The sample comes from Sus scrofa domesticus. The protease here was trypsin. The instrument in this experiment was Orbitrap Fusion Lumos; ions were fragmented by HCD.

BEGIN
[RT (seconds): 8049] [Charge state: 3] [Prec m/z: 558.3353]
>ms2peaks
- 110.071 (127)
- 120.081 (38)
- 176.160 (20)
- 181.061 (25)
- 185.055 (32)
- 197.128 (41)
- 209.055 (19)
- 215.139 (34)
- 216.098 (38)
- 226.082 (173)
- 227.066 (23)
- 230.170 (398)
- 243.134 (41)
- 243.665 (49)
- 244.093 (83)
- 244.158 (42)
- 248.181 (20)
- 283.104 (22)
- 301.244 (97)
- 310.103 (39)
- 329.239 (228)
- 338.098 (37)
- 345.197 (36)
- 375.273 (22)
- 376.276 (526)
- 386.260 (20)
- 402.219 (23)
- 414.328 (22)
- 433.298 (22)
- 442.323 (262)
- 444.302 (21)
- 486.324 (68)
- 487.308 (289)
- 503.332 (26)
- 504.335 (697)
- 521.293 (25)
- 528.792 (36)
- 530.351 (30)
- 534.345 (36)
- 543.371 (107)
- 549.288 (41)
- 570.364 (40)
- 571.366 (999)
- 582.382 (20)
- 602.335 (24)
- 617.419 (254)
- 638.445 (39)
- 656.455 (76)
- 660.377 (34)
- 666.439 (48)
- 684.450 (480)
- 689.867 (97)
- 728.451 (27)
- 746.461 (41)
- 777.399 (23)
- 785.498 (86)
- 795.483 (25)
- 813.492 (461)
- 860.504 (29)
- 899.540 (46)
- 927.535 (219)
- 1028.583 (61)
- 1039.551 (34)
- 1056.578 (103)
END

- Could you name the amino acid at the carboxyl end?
  K = lysine.

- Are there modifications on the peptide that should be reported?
  Yep: a TMT 6/10/11-plex tag on the N-terminus and a TMT 6/10/11-plex tag on K10.

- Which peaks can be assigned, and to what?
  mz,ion
376.276,y1 +K[+229.1629]
504.335,y2 +Q
617.419,y3 +L
746.461,y4 +E
860.504,y5 +N
329.239,b1 +[+229.1629]-V
442.323,b2 +L
571.366,b3 +E
684.450,b4 +L
813.492,b5 +E
927.535,b6 +N
1056.578,b7 +E
486.324,y2-H2O
487.308,y2-NH3
244.158,y2-NH3++
728.451,y4-H2O
666.439,b4-H2O
795.483,b5-H2O
1039.551,b7-NH3
301.244,a1
414.328,a2
543.371,a3
656.455,a4
785.498,a5
899.540,a6
1028.583,a7
215.139,internal LE-CO
216.098,internal EN-CO
226.082,internal EN-H2O
243.134,internal LE
244.093,internal EN
230.170,intact tag

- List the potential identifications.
  [+229.1629]-VLELENELQK[+229.1629]
Confidence: 99%